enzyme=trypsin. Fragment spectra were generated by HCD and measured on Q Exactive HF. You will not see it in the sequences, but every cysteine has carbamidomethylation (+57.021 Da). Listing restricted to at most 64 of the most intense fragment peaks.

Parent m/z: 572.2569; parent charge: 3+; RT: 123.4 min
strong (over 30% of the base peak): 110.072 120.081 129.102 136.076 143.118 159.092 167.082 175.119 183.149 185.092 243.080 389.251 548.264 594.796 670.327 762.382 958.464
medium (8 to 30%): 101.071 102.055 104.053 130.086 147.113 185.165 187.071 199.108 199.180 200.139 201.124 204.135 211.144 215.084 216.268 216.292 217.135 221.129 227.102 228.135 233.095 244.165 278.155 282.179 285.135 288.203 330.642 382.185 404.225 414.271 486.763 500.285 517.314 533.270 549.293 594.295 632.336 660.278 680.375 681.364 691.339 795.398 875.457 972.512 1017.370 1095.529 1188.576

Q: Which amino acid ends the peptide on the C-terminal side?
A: Arginine, written R.

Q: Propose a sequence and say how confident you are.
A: EMDPFHYDYQTLR (secure)

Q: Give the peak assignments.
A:
mz,ion
175.119,y1
288.203,y2
389.251,y3
517.314,y4
680.375,y5
795.398,y6
958.464,y7
1095.529,y8
548.264,y8(2+)
670.327,y10(2+)
500.285,y4-17
243.080,b2-18
1017.370,b8-18
102.055,a1
233.095,a2
382.185,internal PFH
660.278,internal PFHYD
101.071,imm. Q
104.053,imm. M
110.072,imm. H
120.081,imm. F
136.076,imm. Y

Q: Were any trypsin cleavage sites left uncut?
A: Missed sites: 0.

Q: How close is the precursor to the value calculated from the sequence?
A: The m/z should be 572.2558 in theory, so the error is +1.8 ppm.